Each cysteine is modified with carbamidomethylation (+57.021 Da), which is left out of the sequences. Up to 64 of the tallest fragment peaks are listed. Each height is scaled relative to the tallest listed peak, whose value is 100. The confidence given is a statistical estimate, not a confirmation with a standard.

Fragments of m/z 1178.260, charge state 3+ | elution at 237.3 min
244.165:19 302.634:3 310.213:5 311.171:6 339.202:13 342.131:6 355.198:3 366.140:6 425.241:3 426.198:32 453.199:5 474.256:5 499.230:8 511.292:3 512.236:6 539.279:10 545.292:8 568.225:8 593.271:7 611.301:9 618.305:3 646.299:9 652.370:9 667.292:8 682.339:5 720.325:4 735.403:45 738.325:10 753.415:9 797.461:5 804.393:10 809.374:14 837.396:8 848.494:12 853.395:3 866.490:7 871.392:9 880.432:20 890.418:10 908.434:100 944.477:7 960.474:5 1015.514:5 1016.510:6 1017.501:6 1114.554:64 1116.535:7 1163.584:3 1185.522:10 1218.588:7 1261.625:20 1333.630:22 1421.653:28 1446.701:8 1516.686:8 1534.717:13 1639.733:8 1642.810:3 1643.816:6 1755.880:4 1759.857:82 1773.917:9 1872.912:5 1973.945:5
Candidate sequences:
#1 APEPEDVAVPGGVDLLTLPQLCFPGGVCVATEPK - 99%
Intensity explained: 75%
Backbone bonds with an ion: 19 of 33
From protein: DENN domain-containing protein 3 (DENND3, A2RUS2)
Neutral mass: 3531.758 Da
Residues whose order the peaks leave open: A1-V7, P10-V13, P19-Q20, G26-V27, C28-V29, T31-E32, P33-K34
Peak labels:
mz,ion
244.165,y2
311.171,VPGG internal
339.202,LPQ internal
342.131,PED internal
355.198,y3-H2O
426.198,PGGVD internal
453.199,PEPE internal
474.256,y4
499.230,PQLC internal
512.236,PEDVA internal
539.279,PGGVDL internal
545.292,y5
568.225,PEPED internal
611.301,PEDVAV internal
646.299,PQLCF internal
667.292,PEPEDV internal
720.325,b7-H2O
738.325,b7
804.393,y7
809.374,b8
880.432,y16++
890.418,b9-H2O
908.434,b9
960.474,y9
1017.501,y10
1114.554,y11
1218.588,b13
1261.625,y12
1333.630,b14
1421.653,y13
1446.701,b15
1534.717,y14
1642.810,b17-H2O
1759.857,y16
1773.917,b18
1872.912,y17
1973.945,y18

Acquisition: Species: Homo sapiens. Sample conditions: strain: OVISE; material: cultured cells; genotype: ARID1A mutant with tet-inducible wild-type ARID1A; treatment: vehicle (DMSO); time: 96 h; medium: RPMI 1640 with 10% fetal calf serum. The proteins underwent trypsin digestion. Fragmentation mode: HCD.